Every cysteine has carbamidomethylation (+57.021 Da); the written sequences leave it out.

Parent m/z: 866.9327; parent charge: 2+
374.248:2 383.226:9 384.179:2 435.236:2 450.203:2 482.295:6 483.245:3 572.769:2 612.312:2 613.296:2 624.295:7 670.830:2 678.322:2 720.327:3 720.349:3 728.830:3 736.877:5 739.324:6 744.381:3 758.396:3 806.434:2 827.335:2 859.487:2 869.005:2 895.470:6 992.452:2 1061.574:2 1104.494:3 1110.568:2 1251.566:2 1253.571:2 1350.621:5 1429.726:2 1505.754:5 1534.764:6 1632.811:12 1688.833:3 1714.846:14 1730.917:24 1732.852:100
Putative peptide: TPALVFEHVN[Deamidated]NTDFK
Probability: 95%
Formula: C79H117N19O25
Monoisotopic mass: 1731.8468 Da
Explained intensity: 59%
Cleavages seen: 10 of 14
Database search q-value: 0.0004
Protein's organism: Mus musculus
Order taken from the database: T1-P2, A3-L4, T12-D13, F14-K15
Matched peaks: 383.23 is b4 | 482.30 is b5 | 612.31 is b11++ | 624.30 is y5 | 720.35 is b13++ | 739.32 is y6 | 758.40 is b7 | 895.47 is b8 | 1104.49 is y9 | 1251.57 is y10 | 1350.62 is y11 | 1534.76 is y13 | 1732.85 is p

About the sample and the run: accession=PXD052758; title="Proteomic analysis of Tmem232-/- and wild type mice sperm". Organism(s): Mus musculus. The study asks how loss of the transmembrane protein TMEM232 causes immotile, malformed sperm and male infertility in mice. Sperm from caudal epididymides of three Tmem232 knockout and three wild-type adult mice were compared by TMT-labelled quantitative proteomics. Recorded for this sample: material: sperm from caudal epididymis; time: 8 weeks old; multiplexed genotypes: Tmem232 knockout and wild type. For digestion, trypsin was used. What were the spectra measured on? timsTOF Pro. Note that fragments of known charge are reported as if singly charged.